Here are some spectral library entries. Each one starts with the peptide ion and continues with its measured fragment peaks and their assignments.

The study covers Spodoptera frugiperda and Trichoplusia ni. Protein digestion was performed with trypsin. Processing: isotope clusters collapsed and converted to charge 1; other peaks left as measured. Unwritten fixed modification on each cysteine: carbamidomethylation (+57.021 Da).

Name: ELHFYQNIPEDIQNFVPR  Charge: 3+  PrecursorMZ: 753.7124
110.071	159	immonium H
111.092	47	?
120.081	999	immonium F
129.102	120	?
133.086	160	?
136.076	188	immonium Y
146.060	202	?
147.113	72	?
169.133	98	?
174.055	181	?
175.119	151	y1
199.108	79	internal PE-CO
199.180	293	?
201.123	47	?
227.102	105	internal PE
227.175	384	?
229.154	87	?
230.077	110	?
233.164	105	?
244.165	79	?
255.145	49	y2-NH3
261.160	53	?
262.118	85	internal NF
271.176	101	?
272.172	227	y2
317.149	164	?
340.259	61	?
342.129	211	internal PED
360.117	56	?
362.182	68	b3-H2O
371.240	57	y3
378.203	48	?
380.192	156	b3
399.270	51	?
431.191	57	?
509.252	58	b4-H2O
518.310	70	y4
527.263	110	b4
529.273	107	?
546.218	55	?
546.340	119	?
586.293	585	?
632.350	123	y5
672.312	54	b5-H2O
690.318	92	b5
755.406	49	?
760.409	157	y6
772.434	665	?
818.382	103	b6
848.388	97	?
873.493	121	y7
932.424	204	b7
945.484	93	?
962.505	60	?
988.520	144	y8
1012.506	76	?
1020.437	246	?
1045.506	79	b8
1048.525	53	?
1077.535	46	?
1117.567	93	y9
1167.505	185	?
1214.614	577	y10
1280.589	46	?
Confidence: 0.99

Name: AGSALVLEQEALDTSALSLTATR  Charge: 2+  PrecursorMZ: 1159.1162
175.119	263	y1
185.128	122	internal AL
185.165	95	internal LV-CO
198.087	224	b3-H2O
213.160	154	internal LV
216.098	146	b3
241.129	81	?
243.134	81	internal LE
254.150	102	internal SAL-H2O
258.109	101	internal EQ
259.140	93	y2-NH3
269.124	394	b4-H2O
272.160	113	internal SAL
276.166	137	y2
284.160	87	?
284.197	132	internal ALV
287.135	372	b4
329.181	195	internal GSAL
337.188	104	?
341.182	200	?
347.203	227	y3
353.215	254	?
355.197	280	?
368.191	80	?
372.225	497	a5
382.209	404	b5-H2O
386.205	168	?
400.218	781	b5
410.240	96	?
428.251	144	?
448.252	397	y4
454.267	242	?
468.281	102	?
471.295	239	a6
481.277	393	b6-H2O
499.289	489	b6
511.252	97	?
513.302	94	?
561.336	179	y5
567.350	79	?
594.361	88	b7-H2O
610.318	83	?
612.373	145	b7
628.328	76	?
648.367	529	y6
723.403	74	b8-H2O
741.416	119	b8
761.452	233	y7
832.486	263	y8
919.521	320	y9
998.511	101	b10
1020.568	999	y10
1123.650	105	?
1135.595	894	y11
1248.680	693	y12
1319.715	959	y13
1430.742	128	y14-H2O
1448.758	648	y14
1559.797	297	y15-NH3
1576.813	494	y15
1687.853	75	y16-H2O
1705.856	695	y16
1818.945	793	y17
1918.012	188	y18
Confidence: 0.99

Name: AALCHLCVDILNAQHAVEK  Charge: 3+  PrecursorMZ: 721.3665
110.072	469	immonium H
115.087	183	a2
120.081	152	?
129.102	269	y1-H2O
130.086	182	y1-NH3
133.043	99	immonium C(cam)
136.076	121	?
143.082	181	b2
147.113	257	y1
171.113	134	internal AV
174.055	106	?
175.119	160	?
183.055	113	?
187.144	316	?
199.181	92	?
201.123	114	?
209.104	110	internal HA
215.139	159	?
217.082	84	?
228.134	84	internal LN
251.151	98	internal HL
256.166	85	b3
258.145	193	y2-H2O
261.157	85	?
276.155	104	y2
288.119	275	?
292.144	535	?
298.097	107	internal CH
356.192	88	y6 2+
375.225	85	y3
387.188	109	?
411.180	120	internal LCH
446.262	160	y4
458.224	184	?
461.238	82	?
522.241	158	?
525.261	103	a5
553.256	168	b5
583.321	226	y5
621.310	117	?
625.277	87	?
631.317	202	?
666.339	238	b6
692.371	230	?
694.358	82	y6-NH3
711.379	78	y6
731.386	83	?
779.478	108	?
782.420	168	y7
785.302	125	?
826.370	270	b7
876.530	134	?
879.423	129	?
879.431	105	y8-NH3
894.420	111	?
896.457	368	y8
898.385	268	?
925.439	139	b8
973.584	477	?
1009.540	174	y9
1040.464	999	b9
1122.520	108	?
1125.557	99	a10
1153.547	232	b10
Confidence: 0.99

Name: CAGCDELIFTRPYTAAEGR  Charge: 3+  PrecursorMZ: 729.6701
110.072	126	?
113.071	110	?
116.017	35	?
120.081	193	immonium F
129.103	90	?
130.087	60	?
133.043	239	a1
136.076	430	immonium Y
141.066	120	?
146.060	79	?
147.113	109	?
159.059	44	?
174.055	78	?
175.119	129	y1
185.092	107	?
187.054	108	?
187.144	55	?
201.124	49	?
204.080	568	a2
213.087	219	?
214.155	46	?
215.139	62	?
229.118	42	?
232.075	207	b2
232.141	218	y2
245.077	39	internal DE
249.160	424	?
258.145	71	?
276.157	45	?
277.156	68	?
289.097	167	b3
301.187	121	?
306.123	38	?
358.162	36	internal DEL
376.151	52	?
432.249	65	?
489.208	43	?
517.201	67	?
533.294	102	?
536.178	38	?
646.380	74	?
654.321	47	?
752.282	43	?
806.408	80	?
817.386	140	?
864.424	158	y8
916.471	57	?
949.958	109	y16 2+
969.472	190	y17-H2O 2+
1084.501	178	?
1104.544	34	y10-NH3
1121.575	62	y10
1181.551	481	?
1214.594	39	?
1251.614	80	y11-NH3
1268.640	274	y11
1381.724	240	y12
1458.656	87	?
1494.807	275	y13
1605.839	52	y14-H2O
1623.853	359	y14
1738.877	290	y15
1955.929	999	y17
2026.968	226	y18
Confidence: 0.99

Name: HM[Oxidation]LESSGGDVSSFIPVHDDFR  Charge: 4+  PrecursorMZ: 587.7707
110.072	249	immonium H
120.081	644	immonium F
129.102	81	?
130.086	46	?
133.043	53	?
136.076	110	?
143.118	89	?
147.076	45	internal SS-CO
147.113	80	?
159.092	73	?
159.113	59	internal VS-CO
161.038	40	?
169.097	55	internal VS-H2O
169.134	111	internal PV-CO
171.113	53	?
175.071	59	internal SS
175.119	126	y1
183.149	41	?
187.108	98	internal VS
197.129	65	internal PV
199.181	56	?
201.124	48	?
207.113	83	internal SF-CO
221.104	54	b2-CH4SO
230.077	74	internal GGD
233.165	70	?
235.106	82	internal SF
246.127	341	?
270.145	41	?
272.173	59	?
274.121	53	?
285.103	129	b2
301.186	55	?
304.129	278	internal SSF-H2O
316.178	41	?
322.141	112	internal SSF
322.188	407	y2
334.187	47	b3-CH4SO
368.120	50	internal HDD
398.187	62	b3
398.240	314	?
405.125	81	?
437.215	65	y3
527.228	124	b4
552.243	49	y4
564.240	79	internal PVHDD
596.252	53	b5-H2O
607.318	56	?
614.260	47	b5
622.332	42	?
665.270	55	?
678.355	55	?
689.300	123	y5
689.305	78	?
706.389	74	?
740.302	45	b7-H2O
788.368	77	y6
822.447	112	?
866.362	119	b9-CH4SO
885.421	999	y7
905.487	43	?
930.361	203	b9
969.515	86	?
1061.566	47	?
Confidence: 0.99

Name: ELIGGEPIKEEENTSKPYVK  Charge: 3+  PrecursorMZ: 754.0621
110.071	208	?
115.087	68	?
120.081	68	?
129.102	505	y1-H2O
130.086	167	y1-NH3
136.076	287	immonium Y
147.113	230	y1
171.112	66	internal IG
175.119	235	?
183.149	199	internal PI-CO
187.071	69	internal GE
197.128	219	?
199.180	84	?
201.087	58	?
203.085	64	?
207.112	127	?
211.143	98	internal PI
215.139	999	a2
225.123	151	b2-H2O
226.117	155	?
228.134	79	internal IGG
233.128	78	internal PY-CO
239.105	133	?
243.133	521	b2
244.093	135	internal EN
244.165	79	?
246.181	150	y2
261.123	228	internal PY
312.155	60	?
325.187	61	?
338.209	59	b3-H2O
339.240	108	internal PIK
357.176	87	internal IGGE
360.192	164	internal PYV
413.159	60	?
454.229	78	?
506.297	583	y4
530.306	122	?
597.323	59	internal PIKEE
638.271	63	?
645.330	89	?
721.422	63	y6
738.283	60	?
808.393	119	?
822.467	57	y7
840.409	59	?
916.419	85	?
946.505	230	?
962.460	62	?
1053.473	116	?
1065.546	65	y9
1194.602	96	y10
1199.589	89	?
1271.574	61	?
1305.630	88	y11-H2O
1323.645	137	y11
1399.674	75	?
1410.680	97	?
1442.811	923	?
1451.733	201	y12
1661.872	450	y14
1886.944	104	y17-H2O
1904.955	507	y17
2018.042	226	y18
Confidence: 0.99